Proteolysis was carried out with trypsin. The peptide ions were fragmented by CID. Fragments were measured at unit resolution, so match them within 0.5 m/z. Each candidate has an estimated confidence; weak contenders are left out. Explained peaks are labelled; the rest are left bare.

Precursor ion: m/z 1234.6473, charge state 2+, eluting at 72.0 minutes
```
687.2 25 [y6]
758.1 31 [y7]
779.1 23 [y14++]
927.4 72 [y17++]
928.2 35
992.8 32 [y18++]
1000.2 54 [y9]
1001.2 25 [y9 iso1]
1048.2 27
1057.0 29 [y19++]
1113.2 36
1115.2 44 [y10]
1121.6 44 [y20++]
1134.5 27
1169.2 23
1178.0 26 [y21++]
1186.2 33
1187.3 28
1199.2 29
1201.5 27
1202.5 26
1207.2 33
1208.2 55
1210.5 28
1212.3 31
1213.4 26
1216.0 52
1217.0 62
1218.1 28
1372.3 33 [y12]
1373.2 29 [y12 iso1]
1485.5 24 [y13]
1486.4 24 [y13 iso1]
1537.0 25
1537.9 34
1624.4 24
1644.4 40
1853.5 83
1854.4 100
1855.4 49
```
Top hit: ILEQMPISALEKDEIAWSAPAR (99%)
Mods: none
Error: +0.8 ppm
Explained intensity: 35%
Backbone bonds with an ion: 12 of 21
Residues the ladder does not order: P6-S8, E11-K12, E14-I15, W17-R22